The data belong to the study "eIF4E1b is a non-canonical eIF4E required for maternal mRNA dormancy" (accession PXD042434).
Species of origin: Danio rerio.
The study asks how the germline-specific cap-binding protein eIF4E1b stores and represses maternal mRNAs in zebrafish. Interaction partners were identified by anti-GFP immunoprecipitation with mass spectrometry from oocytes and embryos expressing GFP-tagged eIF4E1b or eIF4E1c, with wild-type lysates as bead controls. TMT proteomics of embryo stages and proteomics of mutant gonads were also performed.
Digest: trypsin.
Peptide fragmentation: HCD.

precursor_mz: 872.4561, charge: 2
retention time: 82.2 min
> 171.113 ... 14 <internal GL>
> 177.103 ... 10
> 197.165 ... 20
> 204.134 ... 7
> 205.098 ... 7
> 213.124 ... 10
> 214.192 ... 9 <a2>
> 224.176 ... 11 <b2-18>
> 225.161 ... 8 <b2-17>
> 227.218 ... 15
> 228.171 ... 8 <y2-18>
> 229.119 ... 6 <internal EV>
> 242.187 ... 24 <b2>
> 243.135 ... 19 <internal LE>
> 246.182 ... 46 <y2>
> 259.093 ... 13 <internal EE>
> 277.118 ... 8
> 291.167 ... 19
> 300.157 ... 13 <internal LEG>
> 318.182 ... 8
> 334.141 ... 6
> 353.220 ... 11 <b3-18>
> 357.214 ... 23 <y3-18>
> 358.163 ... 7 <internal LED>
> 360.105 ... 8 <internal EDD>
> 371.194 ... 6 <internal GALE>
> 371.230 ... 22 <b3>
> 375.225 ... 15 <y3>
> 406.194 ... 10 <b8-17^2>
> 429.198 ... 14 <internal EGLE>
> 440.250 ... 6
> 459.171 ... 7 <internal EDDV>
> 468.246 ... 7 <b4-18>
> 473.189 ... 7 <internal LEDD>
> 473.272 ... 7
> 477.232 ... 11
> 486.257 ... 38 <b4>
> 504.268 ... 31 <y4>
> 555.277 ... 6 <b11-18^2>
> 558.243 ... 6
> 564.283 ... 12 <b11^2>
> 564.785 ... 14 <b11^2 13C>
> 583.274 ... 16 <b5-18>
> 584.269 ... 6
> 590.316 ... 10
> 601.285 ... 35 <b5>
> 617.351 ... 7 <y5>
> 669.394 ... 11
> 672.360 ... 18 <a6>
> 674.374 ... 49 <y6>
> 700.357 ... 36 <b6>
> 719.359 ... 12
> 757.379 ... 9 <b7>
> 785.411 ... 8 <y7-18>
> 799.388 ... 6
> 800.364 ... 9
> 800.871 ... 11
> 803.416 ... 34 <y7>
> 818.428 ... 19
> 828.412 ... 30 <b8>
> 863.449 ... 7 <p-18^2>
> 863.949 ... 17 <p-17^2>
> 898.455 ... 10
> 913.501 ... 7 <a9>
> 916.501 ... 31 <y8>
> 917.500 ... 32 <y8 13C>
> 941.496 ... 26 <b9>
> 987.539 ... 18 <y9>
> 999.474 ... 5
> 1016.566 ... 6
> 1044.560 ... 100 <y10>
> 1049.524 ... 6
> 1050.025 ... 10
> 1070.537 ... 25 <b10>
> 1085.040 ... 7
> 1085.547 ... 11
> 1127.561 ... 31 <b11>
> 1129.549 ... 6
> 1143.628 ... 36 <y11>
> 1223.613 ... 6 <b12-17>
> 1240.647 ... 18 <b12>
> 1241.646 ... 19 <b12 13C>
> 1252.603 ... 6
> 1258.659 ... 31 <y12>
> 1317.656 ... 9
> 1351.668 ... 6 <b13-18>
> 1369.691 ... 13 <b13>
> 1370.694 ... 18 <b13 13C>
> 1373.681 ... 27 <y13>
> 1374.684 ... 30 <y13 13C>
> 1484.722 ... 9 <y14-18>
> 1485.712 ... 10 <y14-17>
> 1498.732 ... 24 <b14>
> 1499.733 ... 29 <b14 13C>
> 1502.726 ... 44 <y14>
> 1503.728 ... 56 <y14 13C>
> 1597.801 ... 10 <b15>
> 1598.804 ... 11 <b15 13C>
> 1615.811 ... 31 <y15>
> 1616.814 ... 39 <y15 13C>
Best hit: KLEDDVGALEGLEEVK [99%]
Mods: none; Elemental formula: C75H126N18O29; Precursor error: +2.2 ppm; Explained intensity: 82%; Source protein: Myosin-10 isoform X1 (myh10, A0A8M3BA62); Location: 1420-1435; Taxon: Danio rerio; Residues the ladder does not order: none